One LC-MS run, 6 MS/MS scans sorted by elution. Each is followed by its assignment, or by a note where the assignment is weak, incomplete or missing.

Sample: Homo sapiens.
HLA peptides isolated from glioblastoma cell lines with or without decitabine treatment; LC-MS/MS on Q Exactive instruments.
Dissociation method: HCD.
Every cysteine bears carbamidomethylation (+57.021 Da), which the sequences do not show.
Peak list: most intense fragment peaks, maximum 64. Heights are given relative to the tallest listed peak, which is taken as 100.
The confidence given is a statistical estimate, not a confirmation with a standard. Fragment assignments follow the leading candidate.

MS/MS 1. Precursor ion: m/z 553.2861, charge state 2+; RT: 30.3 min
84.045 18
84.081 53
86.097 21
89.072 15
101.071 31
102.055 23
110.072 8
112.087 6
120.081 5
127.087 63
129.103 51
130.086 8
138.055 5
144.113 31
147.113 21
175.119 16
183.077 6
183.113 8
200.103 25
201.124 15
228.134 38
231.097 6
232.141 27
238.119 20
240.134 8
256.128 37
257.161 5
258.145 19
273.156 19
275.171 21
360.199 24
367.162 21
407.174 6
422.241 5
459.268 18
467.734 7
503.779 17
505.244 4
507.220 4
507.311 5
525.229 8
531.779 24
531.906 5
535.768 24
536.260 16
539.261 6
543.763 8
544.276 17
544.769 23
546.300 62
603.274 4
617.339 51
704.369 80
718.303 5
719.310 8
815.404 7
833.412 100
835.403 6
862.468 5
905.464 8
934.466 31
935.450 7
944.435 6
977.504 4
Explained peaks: 175.119 = y1 | 232.141 = y2 | 360.199 = y3 | 459.268 = y4 | 546.300 = y5 | 617.339 = y6 | 704.369 = y7 | 833.412 = y8 | 934.466 = y9 | 467.734 = y9^2+ | 273.156 = b2 | 815.404 = y8-H2O | 256.128 = b2-NH3 | 144.113 = a1 | 544.276 = parent-H2O^2+ | 544.769 = parent-NH3^2+ | 228.134 = VQ internal | 231.097 = TE internal | 240.134 = ASV-H2O internal | 258.145 = ASV internal | 84.045 = Imm-E-H2O | 84.081 = Imm-K-NH3 | 101.071 = Imm-Q | 102.055 = Imm-E | 112.087 = Imm-R-NH3
Best hit: (carb)-KTESASVQGR
Assignment confidence: 0.98
Mods: carbamylation on the N-terminus; Formula: C43H76N16O18; Matched intensity: 60%; Order taken from the database: none

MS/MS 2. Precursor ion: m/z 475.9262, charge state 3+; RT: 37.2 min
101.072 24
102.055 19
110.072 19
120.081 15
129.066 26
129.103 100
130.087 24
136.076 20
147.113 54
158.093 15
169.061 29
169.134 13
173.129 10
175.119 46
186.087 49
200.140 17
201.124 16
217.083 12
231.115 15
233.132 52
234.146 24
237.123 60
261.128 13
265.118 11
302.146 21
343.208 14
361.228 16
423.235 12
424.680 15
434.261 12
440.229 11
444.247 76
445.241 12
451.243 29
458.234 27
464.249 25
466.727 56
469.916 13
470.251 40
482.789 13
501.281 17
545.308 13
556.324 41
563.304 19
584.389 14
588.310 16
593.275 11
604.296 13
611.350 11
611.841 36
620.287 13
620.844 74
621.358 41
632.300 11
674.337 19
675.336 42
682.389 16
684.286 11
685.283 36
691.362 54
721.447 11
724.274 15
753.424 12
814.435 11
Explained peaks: 147.113 = y1 | 584.389 = y5 | 721.447 = y6 | 361.228 = y6^2+ | 482.789 = y8^2+ | 556.324 = y9^2+ | 620.844 = y10^2+ | 186.087 = b2 | 129.103 = y1-H2O | 130.087 = y1-NH3 | 611.841 = y10-H2O^2+ | 169.061 = b2-NH3 | 158.093 = a2 | 470.251 = parent-NH3^3+ | 101.072 = Imm-Q | 102.055 = Imm-E | 110.072 = Imm-H | 120.081 = Imm-F
Best hit: GQEFKDHARPLK
Assignment confidence: 0.99
Mods: none; Formula: C63H100N20O18; Matched intensity: 36%; Order taken from the database: G1-Q2, K5-D6, A8-L11

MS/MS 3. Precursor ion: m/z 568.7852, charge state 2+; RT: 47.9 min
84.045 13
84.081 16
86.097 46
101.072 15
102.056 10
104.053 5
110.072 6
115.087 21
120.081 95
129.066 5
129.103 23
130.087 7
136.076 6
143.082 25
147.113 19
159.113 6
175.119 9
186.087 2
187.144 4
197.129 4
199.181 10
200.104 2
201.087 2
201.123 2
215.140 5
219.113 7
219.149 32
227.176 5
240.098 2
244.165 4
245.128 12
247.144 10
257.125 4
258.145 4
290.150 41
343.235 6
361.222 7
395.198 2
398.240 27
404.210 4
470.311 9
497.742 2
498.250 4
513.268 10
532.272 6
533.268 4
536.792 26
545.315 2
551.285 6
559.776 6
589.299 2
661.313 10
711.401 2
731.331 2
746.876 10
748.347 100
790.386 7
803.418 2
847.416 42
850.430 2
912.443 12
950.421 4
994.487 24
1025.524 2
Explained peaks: 147.113 = y1 | 404.210 = y3 | 532.272 = y4 | 661.313 = y5 | 748.347 = y6 | 847.416 = y7 | 994.487 = y8 | 497.742 = y8^2+ | 533.268 = y9^2+ | 143.082 = b2 | 290.150 = b3 | 129.103 = y1-H2O | 130.087 = y1-NH3 | 258.145 = y2-H2O | 115.087 = a2 | 559.776 = parent-H2O^2+ | 219.113 = AF internal | 219.149 = FV-CO internal | 247.144 = FV internal | 257.125 = QQ internal | 84.045 = Imm-E-H2O | 84.081 = Imm-K-NH3 | 101.072 = Imm-Q | 102.056 = Imm-E | 120.081 = Imm-F
Best hit: AAFVSEQQQ(deam)K
Assignment confidence: 0.55
Could also be: AAFVSEQQ(deam)QK 0.40
The peaks do not settle the modification site.

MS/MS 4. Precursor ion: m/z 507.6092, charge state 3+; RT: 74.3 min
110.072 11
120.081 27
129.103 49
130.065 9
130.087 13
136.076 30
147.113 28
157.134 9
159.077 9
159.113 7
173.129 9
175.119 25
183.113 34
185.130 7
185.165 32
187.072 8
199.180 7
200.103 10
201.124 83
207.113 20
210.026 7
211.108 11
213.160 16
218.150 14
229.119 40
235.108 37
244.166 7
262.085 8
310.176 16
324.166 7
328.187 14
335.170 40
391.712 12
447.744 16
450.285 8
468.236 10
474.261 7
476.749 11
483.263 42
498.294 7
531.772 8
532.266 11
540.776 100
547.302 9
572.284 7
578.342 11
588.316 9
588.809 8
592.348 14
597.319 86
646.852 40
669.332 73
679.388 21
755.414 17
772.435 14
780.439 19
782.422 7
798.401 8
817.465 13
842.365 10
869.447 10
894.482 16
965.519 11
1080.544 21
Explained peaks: 175.119 = y1 | 450.285 = y3 | 578.342 = y4 | 679.388 = y5 | 780.439 = y6 | 894.482 = y7 | 447.744 = y7^2+ | 965.519 = y8 | 483.263 = y8^2+ | 1080.544 = y9 | 540.776 = y9^2+ | 597.319 = y10^2+ | 646.852 = y11^2+ | 229.119 = b2 | 328.187 = b3 | 474.261 = y8-H2O^2+ | 531.772 = y9-H2O^2+ | 532.266 = y9-NH3^2+ | 588.316 = y10-H2O^2+ | 588.809 = y10-NH3^2+ | 211.108 = b2-H2O | 310.176 = b3-H2O | 201.124 = a2 | 159.077 = DA-CO internal | 185.165 = VL-CO internal | 187.072 = DA internal | 213.160 = VL internal | 120.081 = Imm-F
Best hit: EVVLDANTTQFKR
Assignment confidence: 0.99
Mods: none; Formula: C66H109N19O22; Matched intensity: 55%; Order taken from the database: E1-V2, F11-K12

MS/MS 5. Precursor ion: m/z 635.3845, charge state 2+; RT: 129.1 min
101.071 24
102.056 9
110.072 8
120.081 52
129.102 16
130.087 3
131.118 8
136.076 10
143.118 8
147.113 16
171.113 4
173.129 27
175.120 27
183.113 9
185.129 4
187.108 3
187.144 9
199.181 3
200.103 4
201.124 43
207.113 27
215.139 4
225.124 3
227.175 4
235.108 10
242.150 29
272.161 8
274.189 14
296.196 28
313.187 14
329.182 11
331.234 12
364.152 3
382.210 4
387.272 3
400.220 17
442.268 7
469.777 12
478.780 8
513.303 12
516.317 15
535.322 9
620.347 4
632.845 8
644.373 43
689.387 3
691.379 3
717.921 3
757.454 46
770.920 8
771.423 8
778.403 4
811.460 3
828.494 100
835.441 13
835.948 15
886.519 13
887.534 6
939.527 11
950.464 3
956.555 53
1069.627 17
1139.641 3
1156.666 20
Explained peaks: 175.120 = y1 | 274.189 = y2 | 387.272 = y3 | 516.317 = y4 | 644.373 = y5 | 757.454 = y6 | 828.494 = y7 | 956.555 = y8 | 478.780 = y8^2+ | 1069.627 = y9 | 535.322 = y9^2+ | 1156.666 = y10 | 201.124 = b2 | 442.268 = b4 | 513.303 = b5 | 939.527 = y8-NH3 | 1139.641 = y10-NH3 | 183.113 = b2-H2O | 296.196 = b3-H2O | 173.129 = a2 | 185.129 = AI internal | 200.103 = QA internal | 242.150 = LQ internal | 313.187 = LQA internal | 329.182 = SLQ internal | 400.220 = SLQA internal | 101.071 = Imm-Q
Best hit: ISLQAIQQ(deam)LVR
Assignment confidence: 0.95
Mods: deamidation on Q8; Formula: C56H100N16O17; Matched intensity: 64%; Order taken from the database: none

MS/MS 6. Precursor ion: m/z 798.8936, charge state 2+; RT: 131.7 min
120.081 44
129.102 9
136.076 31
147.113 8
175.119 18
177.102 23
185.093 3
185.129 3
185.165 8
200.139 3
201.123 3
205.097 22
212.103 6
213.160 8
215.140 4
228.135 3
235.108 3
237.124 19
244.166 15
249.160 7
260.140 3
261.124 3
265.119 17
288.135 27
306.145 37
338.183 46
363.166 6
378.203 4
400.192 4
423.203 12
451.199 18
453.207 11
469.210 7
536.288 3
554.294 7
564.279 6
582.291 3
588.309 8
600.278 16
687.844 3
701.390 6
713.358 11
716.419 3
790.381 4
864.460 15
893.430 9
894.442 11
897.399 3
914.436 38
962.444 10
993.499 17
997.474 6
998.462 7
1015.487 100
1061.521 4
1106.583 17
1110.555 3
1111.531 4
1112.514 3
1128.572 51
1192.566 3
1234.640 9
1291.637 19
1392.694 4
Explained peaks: 175.119 = y1 | 338.183 = y2 | 453.207 = y3 | 600.278 = y4 | 713.358 = y5 | 914.436 = y7 | 1015.487 = y8 | 1128.572 = y9 | 1291.637 = y10 | 1392.694 = y11 | 205.097 = b2 | 306.145 = b3 | 469.210 = b4 | 582.291 = b5 | 997.474 = y8-H2O | 998.462 = y8-NH3 | 1110.555 = y9-H2O | 1111.531 = y9-NH3 | 687.844 = y11-H2O^2+ | 288.135 = b3-H2O | 451.199 = b4-H2O | 564.279 = b5-H2O | 177.102 = a2 | 554.294 = a5 | 790.381 = parent-NH3^2+ | 201.123 = SL internal | 215.140 = LT internal | 237.124 = TY-CO internal | 265.119 = TY internal | 378.203 = TYL internal | 120.081 = Imm-F | 136.076 = Imm-Y
Best hit: GFTYLTNSLFDYR
Assignment confidence: 0.99
Mods: none; Formula: C75H105N17O22; Matched intensity: 73%; Order taken from the database: G1-F2, N7-S8